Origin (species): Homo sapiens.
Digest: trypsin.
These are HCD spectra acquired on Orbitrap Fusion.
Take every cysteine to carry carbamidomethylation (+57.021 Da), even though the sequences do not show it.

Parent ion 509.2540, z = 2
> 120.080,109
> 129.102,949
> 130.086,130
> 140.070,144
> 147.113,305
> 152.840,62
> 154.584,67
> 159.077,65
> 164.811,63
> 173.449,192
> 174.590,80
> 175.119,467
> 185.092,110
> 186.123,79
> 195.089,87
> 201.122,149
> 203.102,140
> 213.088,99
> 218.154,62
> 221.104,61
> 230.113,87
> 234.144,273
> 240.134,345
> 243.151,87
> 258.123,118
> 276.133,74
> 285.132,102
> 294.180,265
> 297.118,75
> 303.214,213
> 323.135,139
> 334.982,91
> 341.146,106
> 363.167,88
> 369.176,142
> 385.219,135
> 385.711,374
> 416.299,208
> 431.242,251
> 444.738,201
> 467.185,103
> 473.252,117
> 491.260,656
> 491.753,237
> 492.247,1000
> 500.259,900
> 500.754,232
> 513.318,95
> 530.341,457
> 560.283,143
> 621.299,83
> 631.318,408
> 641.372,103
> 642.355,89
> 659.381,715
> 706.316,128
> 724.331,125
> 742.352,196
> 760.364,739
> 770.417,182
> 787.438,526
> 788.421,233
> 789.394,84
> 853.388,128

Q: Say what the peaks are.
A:
- 120.080: Imm-F
- 129.102: y(1)-H2O
- 130.086: y(1)-NH3
- 147.113: y(1)
- 221.104: b(4)-NH3^2
- 240.134: b(2)-H2O
- 285.132: b(5)-H2O^2
- 294.180: y(2)
- 369.176: b(3)-H2O
- 431.242: y(3)
- 444.738: y(7)^2
- 560.283: y(4)
- 631.318: y(5)
- 706.316: b(6)-H2O
- 724.331: b(6)
- 742.352: y(6)-H2O
- 760.364: y(6)
- 853.388: b(7)-H2O

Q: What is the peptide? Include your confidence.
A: EKEAEHFK
Certainty: 99%

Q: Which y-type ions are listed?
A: y1, y2, y3, y4, y5, y6 and y7.

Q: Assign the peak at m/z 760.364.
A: The signal at m/z 760.364 is annotated y(6): the last 6 residues (EAEHFK), charge 1+.

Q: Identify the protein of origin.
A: Splicing factor Cactin (CACTIN, Q8WUQ7), residues 271 to 278.